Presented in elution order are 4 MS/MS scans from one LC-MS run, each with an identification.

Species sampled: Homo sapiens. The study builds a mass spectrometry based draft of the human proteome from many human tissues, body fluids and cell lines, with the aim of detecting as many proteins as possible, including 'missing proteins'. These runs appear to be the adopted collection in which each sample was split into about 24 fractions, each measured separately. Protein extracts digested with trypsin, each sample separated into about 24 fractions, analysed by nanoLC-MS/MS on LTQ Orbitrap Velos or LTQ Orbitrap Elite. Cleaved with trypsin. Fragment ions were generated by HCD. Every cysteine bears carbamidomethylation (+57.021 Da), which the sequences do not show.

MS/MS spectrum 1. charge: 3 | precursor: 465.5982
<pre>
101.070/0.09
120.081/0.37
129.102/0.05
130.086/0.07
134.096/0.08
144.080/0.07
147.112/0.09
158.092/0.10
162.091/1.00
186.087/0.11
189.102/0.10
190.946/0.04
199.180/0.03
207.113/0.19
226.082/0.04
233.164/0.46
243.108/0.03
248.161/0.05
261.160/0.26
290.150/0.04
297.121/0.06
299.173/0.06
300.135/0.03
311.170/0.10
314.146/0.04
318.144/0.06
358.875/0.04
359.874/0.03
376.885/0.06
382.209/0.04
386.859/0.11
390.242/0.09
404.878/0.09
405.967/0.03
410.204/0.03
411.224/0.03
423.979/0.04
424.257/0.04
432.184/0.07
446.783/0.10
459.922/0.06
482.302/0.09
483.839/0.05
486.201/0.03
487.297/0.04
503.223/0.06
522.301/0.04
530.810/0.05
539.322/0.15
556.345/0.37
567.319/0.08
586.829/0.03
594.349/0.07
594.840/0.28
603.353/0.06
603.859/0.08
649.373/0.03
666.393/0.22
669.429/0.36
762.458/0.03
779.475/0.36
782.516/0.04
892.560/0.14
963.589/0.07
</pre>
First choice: (+42.01)-FQNALLVRYTK
How sure: 0.99
Explained intensity: 60% | Taxon: Homo sapiens
Peak annotations: 101.070 is immonium Q; 120.081 is immonium F; 129.102 is y1-H2O; 130.086 is y1-NH3; 147.112 is y1; 158.092 is NA-CO internal; 162.091 is a1; 186.087 is NA internal; 243.108 is QN internal; 248.161 is y2; 290.150 is a2; 299.173 is NAL internal; 300.135 is b2-H2O; 314.146 is QNA internal; 318.144 is b2; 390.242 is y6^2; 411.224 is y3; 432.184 is b3; 446.783 is y7^2; 459.922 is prec-NH3^3; 482.302 is y8^2; 486.201 is b4-NH3; 503.223 is b4; 530.810 is y9-NH3^2; 539.322 is y9^2; 567.319 is y4; 594.349 is y10-H2O^2; 594.840 is y10-NH3^2; 603.353 is y10^2; 603.859 is y10^2 M+1; 649.373 is y5-NH3; 666.393 is y5; 762.458 is y6-NH3; 779.475 is y6; 892.560 is y7; 963.589 is y8

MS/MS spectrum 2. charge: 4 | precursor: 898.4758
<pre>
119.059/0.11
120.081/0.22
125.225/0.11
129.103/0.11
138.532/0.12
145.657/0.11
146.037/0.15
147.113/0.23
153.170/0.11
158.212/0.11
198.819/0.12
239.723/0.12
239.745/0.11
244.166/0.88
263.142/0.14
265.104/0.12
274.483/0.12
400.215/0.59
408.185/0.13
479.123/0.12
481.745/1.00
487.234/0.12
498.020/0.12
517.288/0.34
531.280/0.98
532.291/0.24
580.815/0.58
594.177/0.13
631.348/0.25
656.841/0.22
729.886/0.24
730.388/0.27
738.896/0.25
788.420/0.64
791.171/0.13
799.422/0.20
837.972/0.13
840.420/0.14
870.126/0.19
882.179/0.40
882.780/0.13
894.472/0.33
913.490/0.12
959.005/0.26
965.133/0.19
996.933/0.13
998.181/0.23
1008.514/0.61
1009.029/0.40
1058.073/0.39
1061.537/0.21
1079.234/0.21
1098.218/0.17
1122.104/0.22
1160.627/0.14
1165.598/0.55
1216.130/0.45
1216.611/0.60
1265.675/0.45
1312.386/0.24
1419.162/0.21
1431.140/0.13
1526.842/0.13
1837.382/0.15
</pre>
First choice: VTSRFAHYVVTSQVVNTANEAREVAFDLEIPK
How sure: 0.90
Explained intensity: 59% | Taxon: Homo sapiens
Peak annotations: 120.081 is immonium F; 129.103 is y1-H2O; 147.113 is y1; 244.166 is y2; 263.142 is YV internal; 400.215 is b7^2; 481.745 is b8^2; 531.280 is b9^2; 580.815 is b10^2; 631.348 is b11^2; 729.886 is b13-H2O^2; 730.388 is b13-H2O^2 M+1; 738.896 is b13^2; 788.420 is b14^2; 799.422 is b7; 959.005 is y17^2; 998.181 is b27^3; 1008.514 is y18^2; 1058.073 is y19^2; 1061.537 is b9; 1122.104 is y20^2; 1160.627 is b10; 1165.598 is y21^2; 1216.130 is b22^2; 1265.675 is y23^2

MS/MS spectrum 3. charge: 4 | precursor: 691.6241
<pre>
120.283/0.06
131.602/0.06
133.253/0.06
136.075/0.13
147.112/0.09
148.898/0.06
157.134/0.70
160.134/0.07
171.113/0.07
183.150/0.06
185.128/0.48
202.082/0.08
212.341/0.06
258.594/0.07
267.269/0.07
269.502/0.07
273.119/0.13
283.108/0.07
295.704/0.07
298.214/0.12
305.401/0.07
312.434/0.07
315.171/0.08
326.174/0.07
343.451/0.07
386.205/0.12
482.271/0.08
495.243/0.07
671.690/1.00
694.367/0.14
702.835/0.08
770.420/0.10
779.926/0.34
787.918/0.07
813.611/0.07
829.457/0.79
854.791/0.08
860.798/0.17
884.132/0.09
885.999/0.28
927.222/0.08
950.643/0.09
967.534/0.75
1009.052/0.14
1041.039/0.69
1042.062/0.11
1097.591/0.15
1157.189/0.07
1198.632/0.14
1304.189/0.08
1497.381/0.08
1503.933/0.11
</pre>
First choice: AIIASNIM(+15.99)YIVGQYPRFLRAHWK
How sure: 0.90
Explained intensity: 58% | Taxon: Homo sapiens
Peak annotations: 136.075 is immonium Y; 147.112 is y1; 157.134 is a2; 185.128 is b2; 202.082 is SN internal; 273.119 is ASN internal; 298.214 is b3; 386.205 is IASN internal; 694.367 is y16^3; 779.926 is y12^2; 829.457 is y13^2; 885.999 is y14^2; 967.534 is y15^2; 1009.052 is y16-CH4SO^2; 1041.039 is y16^2; 1097.591 is y17^2

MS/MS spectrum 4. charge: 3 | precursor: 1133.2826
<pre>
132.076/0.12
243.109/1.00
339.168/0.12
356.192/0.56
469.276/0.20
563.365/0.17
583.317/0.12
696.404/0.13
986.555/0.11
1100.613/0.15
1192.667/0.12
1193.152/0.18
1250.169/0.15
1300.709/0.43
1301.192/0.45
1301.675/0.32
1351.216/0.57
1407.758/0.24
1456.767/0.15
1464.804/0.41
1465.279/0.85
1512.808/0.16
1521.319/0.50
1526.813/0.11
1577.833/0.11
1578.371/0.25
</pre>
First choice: NQILNLTTDNANILLQIDNARLAADDFRLK picked at isotope +1
How sure: 0.90
Explained intensity: 52% | Taxon: Homo sapiens
Peak annotations: 243.109 is b2; 339.168 is b3-NH3; 356.192 is b3; 469.276 is b4; 563.365 is y4; 583.317 is b5; 696.404 is b6; 986.555 is y17^2; 1250.169 is y22^2; 1351.216 is y24^2; 1407.758 is y25^2; 1512.808 is y27-NH3^2; 1521.319 is y27^2